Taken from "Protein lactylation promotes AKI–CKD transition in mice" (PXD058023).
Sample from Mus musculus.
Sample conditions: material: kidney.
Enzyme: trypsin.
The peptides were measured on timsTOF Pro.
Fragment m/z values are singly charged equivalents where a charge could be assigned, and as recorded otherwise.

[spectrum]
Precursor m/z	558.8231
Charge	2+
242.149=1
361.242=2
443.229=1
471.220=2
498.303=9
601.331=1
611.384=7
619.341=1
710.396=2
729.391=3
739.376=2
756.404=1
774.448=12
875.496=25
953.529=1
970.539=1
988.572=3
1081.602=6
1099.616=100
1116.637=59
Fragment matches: y2 +K(+86.04)K = 361.242 | y3 +H = 498.303 | y4 +I = 611.384 | y5 +Y = 774.448 | y6 +T = 875.496 | y7 +L = 988.572 | b2 +QL = 242.149 | b5 +TYI = 619.341 | b6 +H = 756.404 | b7 +K(+86.04) = 970.539 | b5-H2O = 601.331 | b6-NH3 = 739.376 | p = 1116.637
Assignment: QLTYIHK(+86.04)K (prob. 90%)
Molecular formula: C52H85N13O14; Share of listed intensity explained: 52%; Backbone bonds with an ion: 7 of 7; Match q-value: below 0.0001; Protein match: Peroxisomal carnitine O-octanoyltransferase (Crot, Q9DC50); Measured neutral mass: 1115.632 Da; Residues whose order the peaks leave open: none